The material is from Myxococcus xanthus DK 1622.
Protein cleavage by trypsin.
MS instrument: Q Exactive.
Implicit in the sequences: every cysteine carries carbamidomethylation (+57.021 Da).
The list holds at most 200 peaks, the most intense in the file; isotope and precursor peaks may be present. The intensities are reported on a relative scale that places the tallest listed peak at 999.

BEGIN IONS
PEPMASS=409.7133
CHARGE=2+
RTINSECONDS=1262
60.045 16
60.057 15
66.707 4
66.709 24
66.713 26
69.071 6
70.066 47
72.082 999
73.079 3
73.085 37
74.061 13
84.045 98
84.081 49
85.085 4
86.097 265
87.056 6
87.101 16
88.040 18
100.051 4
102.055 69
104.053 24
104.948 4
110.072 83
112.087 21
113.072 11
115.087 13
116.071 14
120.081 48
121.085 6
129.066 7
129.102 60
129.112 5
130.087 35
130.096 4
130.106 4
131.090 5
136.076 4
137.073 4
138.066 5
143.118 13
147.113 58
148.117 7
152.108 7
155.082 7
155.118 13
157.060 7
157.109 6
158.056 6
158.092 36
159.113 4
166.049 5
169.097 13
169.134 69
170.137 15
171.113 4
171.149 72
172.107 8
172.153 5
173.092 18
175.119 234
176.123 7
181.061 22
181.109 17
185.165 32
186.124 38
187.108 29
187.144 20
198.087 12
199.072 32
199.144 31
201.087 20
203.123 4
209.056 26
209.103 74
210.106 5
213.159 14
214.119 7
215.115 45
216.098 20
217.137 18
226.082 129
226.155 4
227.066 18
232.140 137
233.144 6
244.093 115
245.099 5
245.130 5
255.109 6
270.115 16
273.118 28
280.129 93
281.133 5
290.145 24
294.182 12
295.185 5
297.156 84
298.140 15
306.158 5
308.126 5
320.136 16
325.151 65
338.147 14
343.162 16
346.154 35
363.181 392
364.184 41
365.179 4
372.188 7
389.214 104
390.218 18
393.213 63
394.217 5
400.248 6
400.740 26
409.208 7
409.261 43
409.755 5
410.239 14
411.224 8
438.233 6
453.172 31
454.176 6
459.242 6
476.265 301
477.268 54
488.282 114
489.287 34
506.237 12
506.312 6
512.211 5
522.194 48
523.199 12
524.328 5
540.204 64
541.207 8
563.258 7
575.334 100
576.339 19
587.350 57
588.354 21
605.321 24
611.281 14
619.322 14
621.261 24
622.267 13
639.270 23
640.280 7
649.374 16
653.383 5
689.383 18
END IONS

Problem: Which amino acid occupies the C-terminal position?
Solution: Arginine, written R.

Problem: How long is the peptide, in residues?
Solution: The peptide has 7 residues.

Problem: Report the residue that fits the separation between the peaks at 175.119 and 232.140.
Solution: The peaks are 57.021 apart, matching glycine (G) with residue mass 57.021.

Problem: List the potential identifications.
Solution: ENVIMGR, confident

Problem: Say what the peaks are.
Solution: 72.082 (immonium V) | 73.085 (immonium V 13C) | 84.045 (immonium E-H2O) | 86.097 (immonium L/I) | 87.056 (immonium N) | 87.101 (immonium L/I 13C) | 102.055 (a1) | 104.053 (immonium M) | 112.087 (immonium R-NH3) | 157.109 (y1-H2O) | 158.092 (y1-NH3) | 175.119 (y1) | 176.123 (y1 13C) | 185.165 (int(VI-CO)) | 186.124 (int(NV-CO)) | 213.159 (int(VI)) | 214.119 (int(NV)) | 215.115 (y2-NH3) | 216.098 (a2) | 217.137 (int(IM-CO)) | 226.082 (b2-H2O) | 227.066 (b2-NH3) | 232.140 (y2) | 233.144 (y2 13C) | 244.093 (b2) | 245.130 (int(IM)) | 325.151 (b3-H2O) | 343.162 (b3) | 346.154 (y3-NH3) | 363.181 (y3) | 364.184 (y3 13C) | 438.233 (b4-H2O) | 459.242 (y4-NH3) | 476.265 (y4) | 477.268 (y4 13C) | 575.334 (y5) | 576.339 (y5 13C) | 689.383 (y6)

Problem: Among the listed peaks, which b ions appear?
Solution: b2 and b3.

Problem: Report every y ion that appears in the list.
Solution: y1, y2, y3, y4, y5 and y6.

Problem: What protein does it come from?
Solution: DNA-directed RNA polymerase subunit beta' (rpoC, Q1D7U2), residues 1340 to 1346.

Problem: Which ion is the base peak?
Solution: m/z 72.082 is assigned as immonium V, that is, the immonium ion of valine.